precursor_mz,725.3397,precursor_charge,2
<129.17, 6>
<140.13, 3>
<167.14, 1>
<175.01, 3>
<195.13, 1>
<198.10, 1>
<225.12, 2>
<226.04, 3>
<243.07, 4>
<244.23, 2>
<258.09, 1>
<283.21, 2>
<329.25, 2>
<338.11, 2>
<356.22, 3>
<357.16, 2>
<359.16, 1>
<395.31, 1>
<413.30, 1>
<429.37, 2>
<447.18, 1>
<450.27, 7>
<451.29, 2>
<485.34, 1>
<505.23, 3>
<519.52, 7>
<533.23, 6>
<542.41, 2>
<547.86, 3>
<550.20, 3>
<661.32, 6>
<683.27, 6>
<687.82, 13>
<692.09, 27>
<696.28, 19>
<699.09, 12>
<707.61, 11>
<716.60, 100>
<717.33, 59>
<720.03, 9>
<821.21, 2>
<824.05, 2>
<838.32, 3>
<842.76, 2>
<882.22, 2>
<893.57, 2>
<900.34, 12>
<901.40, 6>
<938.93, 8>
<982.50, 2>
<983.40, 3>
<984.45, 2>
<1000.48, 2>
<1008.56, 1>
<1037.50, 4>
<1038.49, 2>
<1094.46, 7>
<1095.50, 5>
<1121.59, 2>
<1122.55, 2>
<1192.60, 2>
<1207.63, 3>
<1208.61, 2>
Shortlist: {"QNLGHFTSDTSSR": "secure, 99%"}
Modifications: none; Bond coverage: 7 of 12; Species: Mus musculus; Stretches of unproven order: F6-D9, T10-S12
Assignments: 175.01 [y1], 225.12 [b2-H2O], 226.04 [b2-NH3], 243.07 [b2], 356.22 [b3], 450.27 [y4], 451.29 [y4 M+1], 533.23 [b5-NH3], 547.86 [y10^2], 550.20 [b5], 661.32 [y12^2], 716.60 [precursor-H2O^2], 900.34 [y8], 901.40 [y8 M+1], 983.40 [b9-NH3], 1037.50 [y9], 1038.49 [y9 M+1], 1094.46 [y10], 1095.50 [y10 M+1], 1207.63 [y11], 1208.61 [y11 M+1]

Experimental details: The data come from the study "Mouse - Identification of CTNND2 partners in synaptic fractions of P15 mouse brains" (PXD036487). Organism of origin: Mus musculus. The sample: strain: Swiss; material: brain synaptic membrane fraction; time: postnatal day 15. Protein digestion was performed with trypsin. The measurements used Orbitrap Fusion as the mass spectrometer and HCD for fragmentation. MS2 resolution: low (0.5 m/z tolerance).